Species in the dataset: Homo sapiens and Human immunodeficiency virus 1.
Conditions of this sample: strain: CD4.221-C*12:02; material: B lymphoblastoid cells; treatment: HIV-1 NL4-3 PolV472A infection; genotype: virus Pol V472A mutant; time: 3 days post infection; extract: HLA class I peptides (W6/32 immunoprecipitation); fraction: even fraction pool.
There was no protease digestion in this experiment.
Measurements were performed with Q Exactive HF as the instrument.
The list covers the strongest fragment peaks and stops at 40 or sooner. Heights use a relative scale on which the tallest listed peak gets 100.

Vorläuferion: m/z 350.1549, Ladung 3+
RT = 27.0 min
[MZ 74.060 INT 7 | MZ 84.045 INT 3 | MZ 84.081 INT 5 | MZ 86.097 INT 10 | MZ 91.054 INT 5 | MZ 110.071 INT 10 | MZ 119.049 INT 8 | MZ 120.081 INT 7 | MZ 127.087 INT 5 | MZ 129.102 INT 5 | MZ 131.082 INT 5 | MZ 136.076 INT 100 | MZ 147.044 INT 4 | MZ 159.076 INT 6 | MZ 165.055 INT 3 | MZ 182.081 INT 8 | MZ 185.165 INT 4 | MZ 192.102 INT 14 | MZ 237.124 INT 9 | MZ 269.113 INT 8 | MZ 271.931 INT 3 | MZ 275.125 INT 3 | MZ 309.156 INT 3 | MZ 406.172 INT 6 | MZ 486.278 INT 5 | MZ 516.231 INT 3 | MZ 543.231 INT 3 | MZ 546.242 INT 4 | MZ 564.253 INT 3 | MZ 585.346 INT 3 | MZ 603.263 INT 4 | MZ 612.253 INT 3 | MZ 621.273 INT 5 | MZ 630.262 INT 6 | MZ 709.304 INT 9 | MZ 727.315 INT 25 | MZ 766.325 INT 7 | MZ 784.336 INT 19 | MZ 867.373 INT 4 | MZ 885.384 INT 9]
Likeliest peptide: YTGPSHHSY
Reliability: firm, 99%
PTMs: none; Molecular formula: C47H61N13O15; Calculated monoisotopic mass: 1047.4410 Da; Precursor error: +1.8 ppm; Share of listed intensity explained: 71%; Cleavages seen: 8 of 8; Source protein: Histone acetyltransferase KAT6A (KAT6A, Q92794); Position in protein: 1978-1986; Measured neutral mass: 1047.443 Da; Order not fixed by the main ion series: none
Explained peaks: imm. Y at 136.08; y6 at 727.32; y7 at 784.34; imm. H at 110.07; y6-H2O at 709.30; y8 at 885.38; a2 at 237.12; y1 at 182.08; y2 at 269.11; y7-H2O at 766.33; imm. T at 74.06; y3 at 406.17; y5 at 630.26; internal TG at 159.08; internal TG-CO at 131.08; b8 at 867.37; internal PSHHS at 546.24; y5-H2O at 612.25; y4 at 543.23; internal HH at 275.13